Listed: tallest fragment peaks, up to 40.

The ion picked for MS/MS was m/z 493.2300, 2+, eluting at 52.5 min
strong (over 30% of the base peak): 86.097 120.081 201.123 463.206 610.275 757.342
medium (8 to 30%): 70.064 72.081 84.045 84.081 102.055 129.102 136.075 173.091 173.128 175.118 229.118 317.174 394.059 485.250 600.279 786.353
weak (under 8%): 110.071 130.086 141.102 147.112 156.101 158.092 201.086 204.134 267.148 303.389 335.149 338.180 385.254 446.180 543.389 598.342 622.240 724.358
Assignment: DIFFQC[Carbamidomethyl]R
How sure: 99%
Also possible: n/a
Precursor mass error: -3.3 ppm
Bonds covered: 5 of 6
Species: Schistosoma mansoni
Neutral mass: 984.445 Da
Order not fixed by the main ion series: D1-I2
Annotated peaks:
mz,ion
175.118,y1
335.149,y2
463.206,y3
610.275,y4
757.342,y5
229.118,b2
158.092,y1-NH3
446.180,y3-NH3
201.123,a2
84.045,immonium Q-NH3
86.097,immonium L/I
120.081,immonium F

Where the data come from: Sample source (organism): Schistosoma mansoni. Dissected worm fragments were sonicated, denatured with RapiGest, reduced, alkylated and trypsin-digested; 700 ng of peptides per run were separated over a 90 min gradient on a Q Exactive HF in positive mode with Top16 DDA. Recorded for this sample: material: esophageal fragment of adult worm; time: adult, 45 days after mouse infection. Digestion: trypsin. The instrument in this experiment was Q Exactive HF.